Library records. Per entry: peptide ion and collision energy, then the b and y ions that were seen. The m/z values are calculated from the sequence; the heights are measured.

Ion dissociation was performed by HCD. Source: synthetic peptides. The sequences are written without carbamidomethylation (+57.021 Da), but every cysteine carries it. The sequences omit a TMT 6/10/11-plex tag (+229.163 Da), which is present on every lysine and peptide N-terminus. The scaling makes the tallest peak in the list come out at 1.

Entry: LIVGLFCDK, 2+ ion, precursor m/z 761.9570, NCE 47
343.254, 1.00 b1
456.338, 0.44 b2
376.276, 0.40 y1
612.428, 0.21 b4
555.407, 0.13 b3
651.333, 0.09 y3
491.303, 0.07 y2
798.402, 0.06 y4
725.512, 0.05 b5
968.507, 0.05 y6
911.486, 0.02 y5
1067.576, 0.02 y7
872.581, 0.01 b6

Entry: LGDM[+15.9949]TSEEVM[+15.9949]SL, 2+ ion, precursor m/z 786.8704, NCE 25
1207.571, 1.00 b9
1108.503, 0.97 b8
366.169, 0.66 y3
979.460, 0.40 b7
219.134, 0.26 y2
850.418, 0.26 b6
763.386, 0.24 b5
1354.607, 0.14 b10
465.238, 0.11 y4
662.338, 0.09 b4
515.303, 0.07 b3
343.254, 0.05 b1
132.102, 0.04 y1
400.276, 0.02 b2
594.280, 0.02 y5

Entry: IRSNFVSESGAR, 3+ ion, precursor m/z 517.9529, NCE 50
175.119, 1.00 y1
390.210, 0.56 y4
606.284, 0.53 y6
343.254, 0.43 b1
350.719, 0.26 b4++
250.181, 0.18 b2++
424.253, 0.18 b5++
705.353, 0.16 y7
303.178, 0.13 y3
473.787, 0.12 b6++
519.252, 0.12 y5
517.303, 0.11 b7++
700.430, 0.11 b4
847.499, 0.11 b5
581.825, 0.07 b8++
246.156, 0.06 y2
852.421, 0.06 y8
1053.496, 0.06 y10
586.387, 0.05 b3
293.697, 0.04 b3++
689.370, 0.04 b11++
966.464, 0.04 y9
946.567, 0.03 b6
499.355, 0.02 b2
1033.599, 0.02 b7

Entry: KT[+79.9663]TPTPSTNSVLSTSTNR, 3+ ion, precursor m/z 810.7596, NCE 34
665.321, 1.00 y6
384.725, 0.89 b2++
1363.681, 0.80 y13
1561.782, 0.50 y15
175.119, 0.48 y1
294.218, 0.46 b1++
964.506, 0.41 y9
1078.549, 0.39 y10
578.289, 0.35 y5
877.474, 0.35 y8
435.249, 0.34 b3++
587.428, 0.28 b1
682.344, 0.28 y13++
477.242, 0.24 y4
534.299, 0.20 b5++
1179.596, 0.20 y11
1266.628, 0.19 y12
1662.829, 0.18 y16
1464.729, 0.14 y14
777.402, 0.13 b10++
733.886, 0.11 b9++
289.162, 0.10 y2
390.210, 0.10 y3
1067.590, 0.09 b5
1466.766, 0.07 b9
869.490, 0.06 b3
483.775, 0.05 b4++

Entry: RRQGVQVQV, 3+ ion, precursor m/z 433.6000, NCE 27
591.357, 1.00 b8++
527.328, 0.87 b7++
477.793, 0.57 b6++
118.086, 0.20 y1
246.145, 0.06 y2
413.764, 0.03 b5++
335.719, 0.01 b3++

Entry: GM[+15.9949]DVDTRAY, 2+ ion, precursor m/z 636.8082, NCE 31
510.267, 1.00 y4
763.349, 0.36 b5
724.362, 0.12 y6
549.254, 0.07 b3
510.753, 0.05 b7++
648.322, 0.03 b4
182.081, 0.02 y1
253.118, 0.02 y2
546.271, 0.02 b8++
839.389, 0.02 y7
287.192, 0.01 b1
409.219, 0.01 y3
434.227, 0.01 b2
864.397, 0.01 b6

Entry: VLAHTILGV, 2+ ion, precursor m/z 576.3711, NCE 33
376.237, 1.00 b5++
432.779, 0.28 b6++
325.713, 0.23 b4++
489.321, 0.14 b7++
513.360, 0.08 b3
517.832, 0.08 b8++
650.419, 0.05 b4
288.192, 0.04 y3
751.466, 0.04 b5
175.108, 0.02 y2
442.323, 0.02 b2
329.239, 0.01 b1
864.550, 0.01 b6

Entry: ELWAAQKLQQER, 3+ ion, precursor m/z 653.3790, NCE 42
359.213, 1.00 b1
175.119, 0.78 y1
472.297, 0.66 b2
658.376, 0.41 b3
729.413, 0.40 b4
643.387, 0.36 b7++
800.450, 0.36 b5
673.363, 0.17 y5
743.920, 0.14 y10++
650.880, 0.13 y9++
560.279, 0.12 y4
432.220, 0.11 y3
699.929, 0.11 b8++
892.509, 0.11 b11++
928.509, 0.10 b6
304.162, 0.09 y2
615.362, 0.09 y8++
1300.753, 0.09 y9
763.958, 0.07 b9++
515.814, 0.05 y6++
827.988, 0.05 b10++
1158.679, 0.05 y7
1229.716, 0.05 y8
579.843, 0.03 y7++
1030.621, 0.03 y6
1486.833, 0.03 y10

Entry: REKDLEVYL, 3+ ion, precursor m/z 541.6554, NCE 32
615.366, 1.00 b6++
664.901, 0.83 b7++
494.303, 0.65 b4++
295.165, 0.40 y2
746.432, 0.28 b8++
132.102, 0.21 y1
550.845, 0.06 b5++
394.234, 0.03 y3
436.790, 0.02 b3++
636.360, 0.02 y5
193.639, 0.01 b1++
258.161, 0.01 b2++
1229.725, 0.01 b6

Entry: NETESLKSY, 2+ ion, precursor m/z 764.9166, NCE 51
344.213, 1.00 b1
473.256, 1.00 b2
703.346, 0.64 b4
574.303, 0.47 b3
790.378, 0.25 b5
626.371, 0.11 y3
182.081, 0.03 y1
826.487, 0.03 y5
903.462, 0.03 b6

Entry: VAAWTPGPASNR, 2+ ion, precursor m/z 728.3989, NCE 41
471.313, 1.00 b3
400.276, 0.98 b2
329.239, 0.89 b1
698.358, 0.78 y7
175.119, 0.52 y1
657.392, 0.48 b4
1127.559, 0.38 y11
758.440, 0.36 b5
1056.522, 0.19 y10
985.485, 0.17 y9
799.406, 0.16 y8
912.514, 0.15 b7
544.284, 0.14 y5
601.305, 0.12 y6
289.162, 0.11 y2
1281.679, 0.08 b11
376.194, 0.07 y3
447.231, 0.03 y4

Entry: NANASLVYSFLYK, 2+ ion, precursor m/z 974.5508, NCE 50
344.213, 1.00 b1
529.293, 0.77 b3
415.250, 0.46 b2
687.362, 0.45 b5
600.330, 0.42 b4
376.276, 0.21 y1
800.446, 0.14 b6
539.339, 0.08 y2
899.515, 0.04 b7
652.423, 0.02 y3

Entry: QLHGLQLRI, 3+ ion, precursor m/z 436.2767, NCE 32
471.313, 1.00 b2
699.451, 0.73 y6
358.229, 0.65 b1
304.690, 0.60 b3++
333.200, 0.56 b4++
529.346, 0.38 y4
642.430, 0.16 y5
418.759, 0.15 y7++
453.772, 0.14 b6++
401.287, 0.12 y3
389.742, 0.10 b5++
288.203, 0.06 y2
665.393, 0.05 b4
608.372, 0.04 b3
836.510, 0.04 y7
510.314, 0.02 b7++
132.102, 0.01 y1
475.301, 0.01 y8++
778.477, 0.01 b5